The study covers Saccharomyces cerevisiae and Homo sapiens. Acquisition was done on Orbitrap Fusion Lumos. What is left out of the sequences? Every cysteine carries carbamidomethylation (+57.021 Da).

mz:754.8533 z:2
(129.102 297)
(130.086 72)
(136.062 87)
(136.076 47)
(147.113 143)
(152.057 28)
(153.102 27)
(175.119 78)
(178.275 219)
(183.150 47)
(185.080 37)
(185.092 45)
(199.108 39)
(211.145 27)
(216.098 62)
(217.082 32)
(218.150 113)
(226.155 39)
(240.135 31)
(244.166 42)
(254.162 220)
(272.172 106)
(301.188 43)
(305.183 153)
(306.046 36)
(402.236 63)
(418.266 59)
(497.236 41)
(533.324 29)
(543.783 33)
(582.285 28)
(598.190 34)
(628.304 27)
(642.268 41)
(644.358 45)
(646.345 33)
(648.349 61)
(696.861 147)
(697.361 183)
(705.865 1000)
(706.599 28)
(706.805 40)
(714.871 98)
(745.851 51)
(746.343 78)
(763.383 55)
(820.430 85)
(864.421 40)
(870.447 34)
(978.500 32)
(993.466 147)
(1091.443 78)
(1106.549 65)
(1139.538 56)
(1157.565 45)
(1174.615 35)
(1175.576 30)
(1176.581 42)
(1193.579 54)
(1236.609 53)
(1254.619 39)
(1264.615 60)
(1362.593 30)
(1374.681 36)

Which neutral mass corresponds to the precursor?
A neutral mass of 1507.692 Da follows from (m/z − 1.00728) × 2.

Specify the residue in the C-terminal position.
Lysine (K)

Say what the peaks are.
147.113 y(1) +K, 218.150 y(2) +A, 305.183 y(3) +S, 418.266 y(4) +L, 763.383 y(7) +SEE, 254.162 b(2) +RP, 1091.443 b(9), 1362.593 b(12) +LSA, 129.102 y(1)-H2O, 130.086 y(1)-NH3, 1157.565 y(11)-H3PO4, 1254.619 y(12)-H3PO4, 533.324 b(5)-H3PO4, 648.349 b(6)-H3PO4, 864.421 b(8)-H3PO4, 993.466 b(9)-H3PO4, 497.236 b(9)-H3PO4++, 1106.549 b(10)-H3PO4, 1193.579 b(11)-H3PO4, 1264.615 b(12)-H3PO4, 705.865 p-H3PO4++, 745.851 p-H2O++, 183.150 internal PI-CO, 211.145 internal PI, 217.082 internal SE, 746.343 p-H2O++ 13C

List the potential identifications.
RPPIS[Phospho]DSEELSAK
Confidence: 0.99

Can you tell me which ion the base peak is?
The signal at m/z 705.865 corresponds to p-H3PO4++, namely the whole peptide after loss of phosphoric acid.